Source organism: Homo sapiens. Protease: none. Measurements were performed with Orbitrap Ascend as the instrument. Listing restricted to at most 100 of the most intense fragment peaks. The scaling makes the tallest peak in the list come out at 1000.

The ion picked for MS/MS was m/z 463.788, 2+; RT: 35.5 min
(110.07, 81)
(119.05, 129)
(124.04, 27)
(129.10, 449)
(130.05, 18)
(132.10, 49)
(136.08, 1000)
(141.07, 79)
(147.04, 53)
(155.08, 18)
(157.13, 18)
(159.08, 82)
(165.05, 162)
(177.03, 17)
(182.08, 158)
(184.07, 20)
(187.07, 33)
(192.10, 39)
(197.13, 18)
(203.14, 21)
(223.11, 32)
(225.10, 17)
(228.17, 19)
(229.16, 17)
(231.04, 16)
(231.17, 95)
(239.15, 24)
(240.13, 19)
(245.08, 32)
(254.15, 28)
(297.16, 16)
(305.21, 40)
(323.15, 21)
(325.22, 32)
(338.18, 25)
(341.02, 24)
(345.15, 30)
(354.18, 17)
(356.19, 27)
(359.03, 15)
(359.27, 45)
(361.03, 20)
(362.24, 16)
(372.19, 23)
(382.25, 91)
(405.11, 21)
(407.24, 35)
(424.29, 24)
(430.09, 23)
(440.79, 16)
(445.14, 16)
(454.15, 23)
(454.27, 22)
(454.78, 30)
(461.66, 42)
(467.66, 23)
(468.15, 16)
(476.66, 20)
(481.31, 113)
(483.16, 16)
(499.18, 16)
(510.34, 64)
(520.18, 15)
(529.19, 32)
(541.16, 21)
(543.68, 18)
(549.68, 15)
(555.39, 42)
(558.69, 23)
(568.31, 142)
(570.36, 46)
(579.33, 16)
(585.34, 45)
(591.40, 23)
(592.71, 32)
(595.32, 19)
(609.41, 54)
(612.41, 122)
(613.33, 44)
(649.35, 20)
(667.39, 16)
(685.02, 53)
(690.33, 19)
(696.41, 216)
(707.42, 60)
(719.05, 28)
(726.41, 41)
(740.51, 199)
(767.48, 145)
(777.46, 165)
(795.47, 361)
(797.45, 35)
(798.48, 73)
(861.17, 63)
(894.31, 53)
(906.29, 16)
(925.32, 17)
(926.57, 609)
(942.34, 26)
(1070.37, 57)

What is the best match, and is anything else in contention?
GEKGPVKVL (secure)

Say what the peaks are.
| m/z | ion |
|---|---|
| 132.10 | y1 |
| 231.17 | y2 |
| 359.27 | y3 |
| 555.39 | y5 |
| 612.41 | y6 |
| 740.51 | y7 |
| 187.07 | b2 |
| 372.19 | b4 |
| 568.31 | b6 |
| 696.41 | b7 |
| 795.47 | b8 |
| 362.24 | y7-NH3²⁺ |
| 297.16 | b3-H2O |
| 354.18 | b4-H2O |
| 777.46 | b8-H2O |
| 159.08 | a2 |
| 767.48 | a8 |
| 454.78 | precursor-H2O²⁺ |
| 926.57 | precursor |
| 254.15 | int(GPV) |
| 325.22 | int(PVK) |
| 382.25 | int(KGPV) |
| 424.29 | int(PVKV) |

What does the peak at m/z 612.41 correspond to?
That peak, m/z 612.41, is y6: the last 6 residues (GPVKVL), charge 1+.

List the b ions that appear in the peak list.
b2, b4, b6, b7 and b8.

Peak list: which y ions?
y1, y2, y3, y5, y6 and y7.

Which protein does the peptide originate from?
Protein Tob1 (TOB1, P50616), residues 104 to 112.